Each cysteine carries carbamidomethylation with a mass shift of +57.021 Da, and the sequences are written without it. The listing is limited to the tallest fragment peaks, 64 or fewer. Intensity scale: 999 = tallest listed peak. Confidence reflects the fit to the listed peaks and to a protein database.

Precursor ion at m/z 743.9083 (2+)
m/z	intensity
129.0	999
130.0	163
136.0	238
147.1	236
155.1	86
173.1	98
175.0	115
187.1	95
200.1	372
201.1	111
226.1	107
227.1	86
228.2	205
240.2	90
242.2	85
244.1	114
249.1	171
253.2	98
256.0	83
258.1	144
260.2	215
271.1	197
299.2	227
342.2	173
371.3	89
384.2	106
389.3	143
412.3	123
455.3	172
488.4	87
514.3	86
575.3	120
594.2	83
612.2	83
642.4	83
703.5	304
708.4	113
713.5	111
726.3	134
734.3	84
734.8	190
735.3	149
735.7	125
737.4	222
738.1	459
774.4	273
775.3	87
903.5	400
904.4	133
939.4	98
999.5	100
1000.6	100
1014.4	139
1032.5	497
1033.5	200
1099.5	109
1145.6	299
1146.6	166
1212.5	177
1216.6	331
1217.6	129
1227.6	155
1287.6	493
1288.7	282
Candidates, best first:
1. KAAIEAANLSEELK (0.80)
2. KAAIAEANLSEELK (0.20)
Two adjacent residues could be the other way round.
Peaks accounted for, taking the likeliest candidate: y1-H2O = 129.0; y1 = 147.1; b2 = 200.1; y2-H2O = 242.2; b3-H2O = 253.2; y2 = 260.2; b3 = 271.1; b4 = 384.2; y3 = 389.3; p-H2O^2+ = 734.8; y8 = 903.5; y8 isotope = 904.4; y11 = 1216.6; y11 isotope = 1217.6; b12 = 1227.6; y12 = 1287.6; y12 isotope = 1288.7

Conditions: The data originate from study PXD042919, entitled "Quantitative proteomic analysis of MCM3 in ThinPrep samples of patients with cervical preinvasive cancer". The sample was prepared from Homo sapiens. Pilot clinical proteomics study testing whether proteins measured in residual ThinPrep cervical cytology samples (notably MCM3 and EVPL) can discriminate women with no lesion (NILM), ASC-US and low-grade lesion or worse (≥LSIL). These runs are the label-free DDA shotgun analyses of individual patient ThinPrep samples, measured in monthly batches on two Orbitrap instruments; targeted PRM was used for quantification. Sample details: material: cervical cytology cells (ThinPrep liquid-based sample); method: Orbitrap Fusion, DDA. Digestion: trypsin. Fragment m/z values are accurate only to about 0.5.